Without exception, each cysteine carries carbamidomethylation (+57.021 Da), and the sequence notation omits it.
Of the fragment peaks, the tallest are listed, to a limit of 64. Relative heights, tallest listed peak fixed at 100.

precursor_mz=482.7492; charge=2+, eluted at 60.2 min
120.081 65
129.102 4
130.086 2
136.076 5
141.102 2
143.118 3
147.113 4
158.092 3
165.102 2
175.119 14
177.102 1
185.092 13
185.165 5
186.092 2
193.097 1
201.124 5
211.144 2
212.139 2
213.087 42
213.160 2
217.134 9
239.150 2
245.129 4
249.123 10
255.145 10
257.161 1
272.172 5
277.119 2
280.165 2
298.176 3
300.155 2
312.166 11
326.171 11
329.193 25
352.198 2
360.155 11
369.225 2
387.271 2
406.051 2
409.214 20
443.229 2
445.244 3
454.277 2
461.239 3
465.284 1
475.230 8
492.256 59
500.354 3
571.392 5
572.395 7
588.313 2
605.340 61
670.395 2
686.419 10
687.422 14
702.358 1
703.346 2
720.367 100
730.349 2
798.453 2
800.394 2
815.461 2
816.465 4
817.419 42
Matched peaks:
y1 +R: 175.119
y2 +P: 272.172
y3 +G: 329.193
y4 +Y: 492.256
y5 +I: 605.340
y6 +D: 720.367
y7 +P: 817.419
y7(2+): 409.214
b2 +FP: 245.129
b3 +D: 360.155
y1-NH3: 158.092
y2-NH3: 255.145
y3-NH3: 312.166
y4-NH3: 475.230
y5-NH3: 588.313
y6-H2O: 702.358
y6-NH3: 703.346
y7-NH3: 800.394
a2: 217.134
internal PD-CO: 185.092
internal PD: 213.087
internal PDI: 326.171
immonium F: 120.081
immonium Y: 136.076
Peptide call: FPDIYGPR (confidence 99%)
PTMs: none
Formula: C46H65N11O12
Bonds covered: 7 of 7
Protein's organism: Homo sapiens
Observed mass: 963.484 Da

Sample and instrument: The sample was obtained from Homo sapiens. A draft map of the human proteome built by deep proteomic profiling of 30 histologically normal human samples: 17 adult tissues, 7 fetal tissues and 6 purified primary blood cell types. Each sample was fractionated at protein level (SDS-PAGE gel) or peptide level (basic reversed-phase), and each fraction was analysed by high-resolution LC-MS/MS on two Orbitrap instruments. Proteins were proteolysed with trypsin. Fragmentation technique: HCD.